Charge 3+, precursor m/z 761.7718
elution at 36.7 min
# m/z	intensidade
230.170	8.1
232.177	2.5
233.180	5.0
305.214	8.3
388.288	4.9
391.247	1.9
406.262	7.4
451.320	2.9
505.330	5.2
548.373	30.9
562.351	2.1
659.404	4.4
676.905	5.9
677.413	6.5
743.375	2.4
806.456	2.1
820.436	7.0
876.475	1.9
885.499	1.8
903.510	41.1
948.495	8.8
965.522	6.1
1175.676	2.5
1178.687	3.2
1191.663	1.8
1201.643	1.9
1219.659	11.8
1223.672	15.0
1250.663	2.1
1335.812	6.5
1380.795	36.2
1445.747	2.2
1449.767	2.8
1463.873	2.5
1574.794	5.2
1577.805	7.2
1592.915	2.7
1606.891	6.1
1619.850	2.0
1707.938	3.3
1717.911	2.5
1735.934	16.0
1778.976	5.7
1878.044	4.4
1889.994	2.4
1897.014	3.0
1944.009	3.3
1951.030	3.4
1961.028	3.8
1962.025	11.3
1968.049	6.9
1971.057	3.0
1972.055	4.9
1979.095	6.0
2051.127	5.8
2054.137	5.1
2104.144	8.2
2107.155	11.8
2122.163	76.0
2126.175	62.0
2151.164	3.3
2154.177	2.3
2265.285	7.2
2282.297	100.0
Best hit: (+304.21)-TVGEEQK(+304.21)PEEPK(+304.21)
Probability: 99%
Other candidates: none close
PTMs: a TMTpro tag on the N-terminus, a TMTpro tag on K7 and a TMTpro tag on K12 | Chemical formula: C82[13C]21H170N18[15N]6O32 | Monoisotopic mass: 2282.2940 Da | Matched intensity: 34% | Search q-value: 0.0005 | Protein: A-kinase anchor protein 12 (Akap12, Q5QD51) | Taxon: Rattus norvegicus | Order not fixed by the main ion series: none
Peak labels:
mz,ion
305.214,tag ion
406.262,b1+
451.320,y1+
505.330,b2+
548.373,y2+
562.351,b3+
659.404,y3-H2O+
677.413,y3+
806.456,y4+
820.436,b5+
885.499,y5-H2O+
903.510,y5+
948.495,b6+
1335.812,y6+
1380.795,b7+
1463.873,y7+
1592.915,y8+
1606.891,b9+
1707.938,a10+
1717.911,b10-H2O+
1735.934,b10+
1778.976,y10+
1878.044,y11+

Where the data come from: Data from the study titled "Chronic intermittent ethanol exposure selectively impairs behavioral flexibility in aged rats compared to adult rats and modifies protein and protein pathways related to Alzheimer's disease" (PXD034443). The biological material was derived from Rattus norvegicus. The sample: material: hippocampus; time: aged (70 weeks old at start); tmt mix: ethanol gavage and water gavage rats; fraction: 19. Digestion was done with trypsin. Mass spectrometer used: Q Exactive HF.